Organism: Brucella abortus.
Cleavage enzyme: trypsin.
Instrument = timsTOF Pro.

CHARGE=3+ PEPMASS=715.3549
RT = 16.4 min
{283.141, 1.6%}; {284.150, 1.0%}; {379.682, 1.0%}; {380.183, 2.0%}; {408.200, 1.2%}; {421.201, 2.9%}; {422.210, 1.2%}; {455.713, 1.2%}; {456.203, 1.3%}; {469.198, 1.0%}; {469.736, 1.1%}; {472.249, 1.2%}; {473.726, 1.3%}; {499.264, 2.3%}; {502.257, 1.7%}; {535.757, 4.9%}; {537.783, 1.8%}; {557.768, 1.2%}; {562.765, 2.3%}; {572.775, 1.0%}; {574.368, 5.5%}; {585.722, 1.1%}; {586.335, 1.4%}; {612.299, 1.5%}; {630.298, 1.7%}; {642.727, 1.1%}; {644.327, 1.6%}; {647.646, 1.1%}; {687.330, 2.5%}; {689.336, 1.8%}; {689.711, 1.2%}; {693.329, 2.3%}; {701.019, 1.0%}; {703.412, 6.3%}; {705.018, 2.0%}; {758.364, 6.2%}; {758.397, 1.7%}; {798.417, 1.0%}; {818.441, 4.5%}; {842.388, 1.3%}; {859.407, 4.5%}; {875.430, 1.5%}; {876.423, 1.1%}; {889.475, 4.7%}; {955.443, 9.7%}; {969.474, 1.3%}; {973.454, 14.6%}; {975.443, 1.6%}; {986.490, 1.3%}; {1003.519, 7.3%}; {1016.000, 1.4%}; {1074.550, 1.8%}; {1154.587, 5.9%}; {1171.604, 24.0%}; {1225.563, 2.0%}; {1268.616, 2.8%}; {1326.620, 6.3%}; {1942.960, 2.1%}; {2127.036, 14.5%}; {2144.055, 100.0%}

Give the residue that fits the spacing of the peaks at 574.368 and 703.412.
The residue mass of glutamate (E) is 129.043, which matches the gap of 129.044.

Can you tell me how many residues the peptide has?
A total of 20 residues.

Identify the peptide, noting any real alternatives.
NREVMGATNPANADEGTIRK - 0.99

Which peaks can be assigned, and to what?
283.14 is int NPA | 379.68 is b7^2 | 421.20 is b8-H2O^2 | 499.26 is b4 | 502.26 is y9^2 | 535.76 is b10^2 | 537.78 is y10^2 | 562.77 is b11-NH3^2 | 574.37 is y5 | 612.30 is b5-H2O | 630.30 is b5 | 687.33 is b6 | 703.41 is y6 | 758.36 is b7 | 818.44 is y7 | 842.39 is b8-NH3 | 859.41 is b8 | 889.48 is y8 | 955.44 is b9-H2O | 973.45 is b9 | 986.49 is y9-NH3 | 1003.52 is y9 | 1074.55 is y10 | 1154.59 is y11-NH3 | 1171.60 is y11 | 1268.62 is y12-NH3 | 1326.62 is b13 | 2144.06 is parent

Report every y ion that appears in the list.
y5, y6, y7, y8, y9, y10 and y11.

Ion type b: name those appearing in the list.
b4, b5, b6, b7, b8, b9, b10 and b13.

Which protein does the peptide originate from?
Nucleoside diphosphate kinase (ndk, Q57E46), residues 86 to 105.